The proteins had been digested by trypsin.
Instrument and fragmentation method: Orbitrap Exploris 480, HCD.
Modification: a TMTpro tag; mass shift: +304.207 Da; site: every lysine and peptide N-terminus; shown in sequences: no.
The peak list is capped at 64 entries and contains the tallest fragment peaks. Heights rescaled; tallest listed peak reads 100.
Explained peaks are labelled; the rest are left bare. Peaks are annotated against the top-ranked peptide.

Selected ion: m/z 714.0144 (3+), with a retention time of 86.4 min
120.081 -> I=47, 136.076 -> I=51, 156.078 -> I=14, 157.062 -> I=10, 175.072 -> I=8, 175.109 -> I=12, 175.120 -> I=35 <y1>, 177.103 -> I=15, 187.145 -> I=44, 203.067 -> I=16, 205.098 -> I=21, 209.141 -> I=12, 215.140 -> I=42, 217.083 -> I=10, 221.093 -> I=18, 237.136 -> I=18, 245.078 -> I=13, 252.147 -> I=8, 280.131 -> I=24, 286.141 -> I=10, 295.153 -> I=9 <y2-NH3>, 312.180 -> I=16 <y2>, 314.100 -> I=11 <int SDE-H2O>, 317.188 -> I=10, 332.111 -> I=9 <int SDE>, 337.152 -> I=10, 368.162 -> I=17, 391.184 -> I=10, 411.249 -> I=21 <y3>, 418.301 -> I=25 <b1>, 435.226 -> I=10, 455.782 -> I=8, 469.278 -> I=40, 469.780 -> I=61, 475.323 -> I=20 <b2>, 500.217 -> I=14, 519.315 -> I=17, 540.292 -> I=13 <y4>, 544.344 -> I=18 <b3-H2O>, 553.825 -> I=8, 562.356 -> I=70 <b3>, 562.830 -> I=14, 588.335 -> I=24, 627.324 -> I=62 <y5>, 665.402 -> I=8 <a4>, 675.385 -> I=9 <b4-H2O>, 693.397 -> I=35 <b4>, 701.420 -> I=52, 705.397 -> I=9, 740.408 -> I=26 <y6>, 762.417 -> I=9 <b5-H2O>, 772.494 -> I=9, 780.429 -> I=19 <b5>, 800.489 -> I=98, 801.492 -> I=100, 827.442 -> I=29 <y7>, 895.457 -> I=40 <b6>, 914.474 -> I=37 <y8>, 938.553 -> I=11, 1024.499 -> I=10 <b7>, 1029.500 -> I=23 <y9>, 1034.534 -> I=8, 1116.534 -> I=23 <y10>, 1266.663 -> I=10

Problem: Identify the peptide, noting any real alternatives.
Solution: {"IGSMSDESDSSLSEVHR": 0.99}